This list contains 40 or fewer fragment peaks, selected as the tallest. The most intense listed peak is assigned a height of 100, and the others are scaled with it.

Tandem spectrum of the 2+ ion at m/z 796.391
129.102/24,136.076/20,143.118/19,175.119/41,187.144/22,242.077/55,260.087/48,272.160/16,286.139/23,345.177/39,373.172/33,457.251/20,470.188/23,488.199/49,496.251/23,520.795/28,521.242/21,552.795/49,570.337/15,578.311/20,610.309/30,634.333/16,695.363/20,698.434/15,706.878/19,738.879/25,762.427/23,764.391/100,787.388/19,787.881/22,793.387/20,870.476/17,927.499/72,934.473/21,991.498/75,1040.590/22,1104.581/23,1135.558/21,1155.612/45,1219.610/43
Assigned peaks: precursor-CH4SO 2+ 764.391; y9 991.498; y9-CH4SO 927.499; b3-H2O 242.077; b5 488.199; y10 2+ 552.795; b3 260.087; y11-CH4SO 1155.612; y11 1219.610; y1 175.119; a4 345.177; b4 373.172; y11 2+ 610.309; y10-CH4SO 2+ 520.795; y14 2+ 738.879; b5-H2O 470.188; internal GID 286.139; y6 762.427; y10 1104.581; y9 2+ 496.251; y10-CH4SO 1040.590; precursor-NH3 2+ 787.881; y8 934.473; y13 2+ 695.363; y11-CH4SO 2+ 578.311; y4-CH4SO 457.251; y14-CH4SO 2+ 706.878; precursor-H2O 2+ 787.388; y8-CH4SO 870.476; y5 634.333; y6-CH4SO 698.434; y5-CH4SO 570.337
Candidate peptides:
1) DSGIDLGGDKLAM[Oxidation]QR (0.99)
Modifications: oxidation on M13 | Elemental formula: C64H110N20O25S | Bonds covered: 10 of 14 | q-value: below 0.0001

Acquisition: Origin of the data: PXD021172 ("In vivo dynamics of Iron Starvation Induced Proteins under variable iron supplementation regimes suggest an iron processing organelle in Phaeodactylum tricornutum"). Source organism: Phaeodactylum tricornutum. The sample: material: cells. The peptides result from digestion with trypsin. The instrument was Q Exactive Plus.